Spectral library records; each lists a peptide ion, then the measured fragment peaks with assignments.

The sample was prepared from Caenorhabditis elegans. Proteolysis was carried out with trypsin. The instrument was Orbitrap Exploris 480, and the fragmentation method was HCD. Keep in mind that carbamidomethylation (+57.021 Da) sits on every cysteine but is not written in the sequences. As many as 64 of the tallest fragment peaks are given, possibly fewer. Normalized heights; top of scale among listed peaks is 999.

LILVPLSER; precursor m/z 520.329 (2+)
120.08 / 37
127.09 / 20
129.10 / 33
130.08 / 12
133.09 / 72
136.07 / 48
147.11 / 16
159.09 / 13
175.12 / 80 y1
177.11 / 24
183.15 / 19 int PL-CO
185.16 / 91 int LV-CO
199.18 / 643 a2
201.12 / 19 int LS
211.14 / 19 int PL
213.16 / 48 int LV
227.17 / 620 b2
286.15 / 13 y2-H2O
295.24 / 21
301.17 / 178 y5^2+
326.24 / 25 int ILV
340.21 / 15
340.26 / 300 b3
341.14 / 10
348.18 / 10
350.70 / 12 y6^2+
374.17 / 21 y3-NH3
391.19 / 20 y3
411.33 / 32 a4
439.33 / 25 b4
503.30 / 14
504.28 / 28 y4
527.24 / 11
555.36 / 12
583.32 / 12 y5-H2O
584.30 / 65 y5-NH3
585.31 / 13
601.33 / 999 y5
603.34 / 12
674.36 / 13
675.37 / 13
700.40 / 249 y6
813.48 / 732 y7
814.68 / 13
838.43 / 21
926.57 / 37 y8
P(correct): 0.99